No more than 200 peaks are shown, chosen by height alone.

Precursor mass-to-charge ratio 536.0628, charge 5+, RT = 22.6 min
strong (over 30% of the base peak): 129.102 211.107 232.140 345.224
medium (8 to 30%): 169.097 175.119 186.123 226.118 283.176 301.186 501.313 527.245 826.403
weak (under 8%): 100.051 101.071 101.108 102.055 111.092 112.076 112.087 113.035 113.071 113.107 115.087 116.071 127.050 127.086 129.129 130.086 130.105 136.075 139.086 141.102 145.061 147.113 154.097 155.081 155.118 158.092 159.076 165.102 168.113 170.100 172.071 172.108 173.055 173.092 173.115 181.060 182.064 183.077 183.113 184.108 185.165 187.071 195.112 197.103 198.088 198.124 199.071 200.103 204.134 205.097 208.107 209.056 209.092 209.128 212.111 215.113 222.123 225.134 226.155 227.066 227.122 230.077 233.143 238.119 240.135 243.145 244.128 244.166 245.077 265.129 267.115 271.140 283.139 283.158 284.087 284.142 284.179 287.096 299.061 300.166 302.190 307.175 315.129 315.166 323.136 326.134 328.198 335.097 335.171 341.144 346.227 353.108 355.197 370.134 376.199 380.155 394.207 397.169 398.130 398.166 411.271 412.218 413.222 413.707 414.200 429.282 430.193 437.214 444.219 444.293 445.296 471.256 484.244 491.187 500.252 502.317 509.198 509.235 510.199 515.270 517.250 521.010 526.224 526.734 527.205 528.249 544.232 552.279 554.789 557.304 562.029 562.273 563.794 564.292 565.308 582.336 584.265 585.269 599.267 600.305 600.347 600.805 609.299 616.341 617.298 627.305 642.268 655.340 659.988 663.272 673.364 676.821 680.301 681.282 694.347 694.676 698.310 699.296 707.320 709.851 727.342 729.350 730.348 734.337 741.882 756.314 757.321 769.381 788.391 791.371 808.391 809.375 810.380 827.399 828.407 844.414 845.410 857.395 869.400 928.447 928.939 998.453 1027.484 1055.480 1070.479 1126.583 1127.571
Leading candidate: LN(-nh3)DAQAPKEEDNNKPGKEDGNKPGK
Conf.: 30%
Other possibilities: none in contention
Interpreted peaks:
101.071 → Q immonium
101.108 → K immonium
102.055 → E immonium
129.102 → y1-H2O
130.086 → y1-NH3
130.105 → y1-H2O M+1
147.113 → y1
183.113 → a2
186.123 → y2-H2O
204.134 → y2
211.107 → b2
212.111 → b2 M+1
283.176 → y3-H2O
284.179 → y3-H2O M+1
301.186 → y3
302.190 → y3 M+1
326.134 → b3
376.199 → y11 3+
397.169 → b4
411.271 → y4-H2O
413.707 → y8-H2O 2+
414.200 → y8-NH3 2+
429.282 → y4
515.270 → y10 2+
554.789 → y11-H2O 2+
563.794 → y11 2+
564.292 → y11 2+ M+1
600.347 → y6
694.347 → y19 3+
694.676 → y19 3+ M+1
741.882 → y14 2+
826.403 → y8-H2O
827.399 → y8-H2O M+1
828.407 → y8-H2O M+2
844.414 → y8
845.410 → y8 M+1
928.447 → y17 2+
1126.583 → y11

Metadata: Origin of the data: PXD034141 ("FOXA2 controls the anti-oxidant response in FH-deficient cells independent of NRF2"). The sample comes from Mus musculus. The sample: strain: Fh1fl/fl cell line; material: cells; genotype: wild type (Fh1 floxed); time: 48 hours culture; extract: RIME immunoprecipitation, on-bead tryptic digest. Digest: trypsin. The fragmentation method was HCD, and the measurements were made on Q Exactive HF.